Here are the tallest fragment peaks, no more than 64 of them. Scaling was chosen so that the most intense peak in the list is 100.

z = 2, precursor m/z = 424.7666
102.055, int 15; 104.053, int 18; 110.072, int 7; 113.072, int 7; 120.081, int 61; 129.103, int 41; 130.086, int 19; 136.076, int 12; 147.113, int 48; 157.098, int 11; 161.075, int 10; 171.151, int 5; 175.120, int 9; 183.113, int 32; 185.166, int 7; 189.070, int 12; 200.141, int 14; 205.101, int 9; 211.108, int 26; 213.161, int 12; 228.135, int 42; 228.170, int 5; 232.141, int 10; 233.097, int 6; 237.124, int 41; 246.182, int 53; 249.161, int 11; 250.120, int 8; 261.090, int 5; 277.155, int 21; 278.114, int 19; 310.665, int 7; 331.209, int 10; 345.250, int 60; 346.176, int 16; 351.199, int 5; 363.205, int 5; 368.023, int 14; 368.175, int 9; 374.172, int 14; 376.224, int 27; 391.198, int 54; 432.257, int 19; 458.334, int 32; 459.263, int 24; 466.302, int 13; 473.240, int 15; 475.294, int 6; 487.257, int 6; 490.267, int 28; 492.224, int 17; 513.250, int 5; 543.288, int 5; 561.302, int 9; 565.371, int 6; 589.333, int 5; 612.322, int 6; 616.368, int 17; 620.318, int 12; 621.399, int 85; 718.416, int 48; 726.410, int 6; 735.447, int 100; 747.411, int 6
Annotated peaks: 147.113 is y1, 246.182 is y2, 345.250 is y3, 458.334 is y4, 621.399 is y5, 735.447 is y6, 228.135 is b2, 391.198 is b3, 129.103 is y1-H2O, 130.086 is y1-NH3, 228.170 is y2-H2O, 718.416 is y6-NH3, 211.108 is b2-NH3, 374.172 is b3-NH3, 487.257 is b4-NH3, 200.141 is a2, 363.205 is a3, 185.166 is int(IV-CO), 213.161 is int(IV), 249.161 is int(YI-CO), 250.120 is int(NY-CO), 277.155 is int(YI), 278.114 is int(NY), 376.224 is int(YIV), 475.294 is int(YIVV), 490.267 is int(NYIV), 136.076 is immonium Y
Proposed peptide: LNYIVVK
Probability: 99%
Lower-ranked matches: none close
Mods: none | Explained intensity: 62% | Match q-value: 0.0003 | Source protein: Chromosome partition protein Smc (smc1, Q6LXF4) | Position in protein: 567-573 | Measured neutral mass: 847.519 Da | Order not fixed by the main ion series: none

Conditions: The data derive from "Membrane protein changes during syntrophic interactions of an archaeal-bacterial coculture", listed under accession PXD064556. The study covers Nitratidesulfovibrio vulgaris str. Hildenborough and Methanococcus maripaludis S2. The sample: treatment: monoculture; material: whole cells; medium: CCMA medium, anaerobic, 37 °C; time: stationary phase. The protein sample was treated with trypsin for digestion. Mass spectrometer Orbitrap Exploris 480, fragmentation HCD.